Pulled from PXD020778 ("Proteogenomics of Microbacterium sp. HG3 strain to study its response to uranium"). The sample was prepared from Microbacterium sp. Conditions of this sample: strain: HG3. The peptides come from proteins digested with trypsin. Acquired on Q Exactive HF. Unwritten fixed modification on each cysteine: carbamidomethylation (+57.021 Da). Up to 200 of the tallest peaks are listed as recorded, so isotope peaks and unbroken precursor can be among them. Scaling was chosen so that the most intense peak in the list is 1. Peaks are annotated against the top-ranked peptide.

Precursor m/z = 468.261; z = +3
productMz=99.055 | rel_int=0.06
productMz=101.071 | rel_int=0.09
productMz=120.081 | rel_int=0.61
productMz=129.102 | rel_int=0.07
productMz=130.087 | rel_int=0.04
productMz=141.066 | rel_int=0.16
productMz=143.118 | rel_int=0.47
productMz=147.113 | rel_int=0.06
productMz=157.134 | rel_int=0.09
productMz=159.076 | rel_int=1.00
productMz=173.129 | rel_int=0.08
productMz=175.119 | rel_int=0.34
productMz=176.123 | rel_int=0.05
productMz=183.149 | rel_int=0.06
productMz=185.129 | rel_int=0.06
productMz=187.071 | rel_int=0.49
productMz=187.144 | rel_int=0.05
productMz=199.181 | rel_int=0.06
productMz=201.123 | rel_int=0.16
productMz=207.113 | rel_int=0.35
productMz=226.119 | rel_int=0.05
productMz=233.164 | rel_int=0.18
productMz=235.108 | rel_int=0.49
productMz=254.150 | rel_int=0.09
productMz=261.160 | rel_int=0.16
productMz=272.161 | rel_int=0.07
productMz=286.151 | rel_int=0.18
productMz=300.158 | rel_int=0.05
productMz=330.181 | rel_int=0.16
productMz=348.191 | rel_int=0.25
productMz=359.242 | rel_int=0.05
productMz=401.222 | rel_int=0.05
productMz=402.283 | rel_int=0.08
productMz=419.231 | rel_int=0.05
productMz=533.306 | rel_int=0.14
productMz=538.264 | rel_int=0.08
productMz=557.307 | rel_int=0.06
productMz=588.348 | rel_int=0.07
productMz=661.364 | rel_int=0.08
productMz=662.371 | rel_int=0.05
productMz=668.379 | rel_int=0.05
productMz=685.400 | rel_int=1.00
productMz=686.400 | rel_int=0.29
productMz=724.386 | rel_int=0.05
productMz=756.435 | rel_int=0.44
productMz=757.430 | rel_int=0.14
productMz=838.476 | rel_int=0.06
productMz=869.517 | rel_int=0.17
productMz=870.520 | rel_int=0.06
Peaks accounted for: 147.113: y_1 +K, 402.283: y_3 +RV, 588.348: y_5 +AD, 685.400: y_6 +P, 756.435: y_7 +A, 869.517: y_8 +L, 187.071: b_2 +DA, 300.158: b_3 +L, 129.102: y_1-H2O, 130.087: y_1-NH3, 668.379: y_6-NH3, 159.076: a_2, 272.161: a_3, 157.134: internal AL-CO, 173.129: internal LS-CO, 185.129: internal AL, 201.123: internal LS, 207.113: internal SF-CO, 233.164: internal FL-CO, 235.108: internal SF, 261.160: internal FL, 330.181: internal LSF-H2O, 348.191: internal LSF, 419.231: internal ALSF, 120.081: immonium F, 686.400: y_6 M+1, 870.520: y_8 M+1
What it could be:
- DALSFLAPADRVK	confident
Formula: C63H103N17O19 | Bonds covered: 8 of 12 | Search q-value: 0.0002 | Neutral mass: 1401.761 Da | Residues the ladder does not order: D1-A2, S4-F5, A9-D10, R11-V12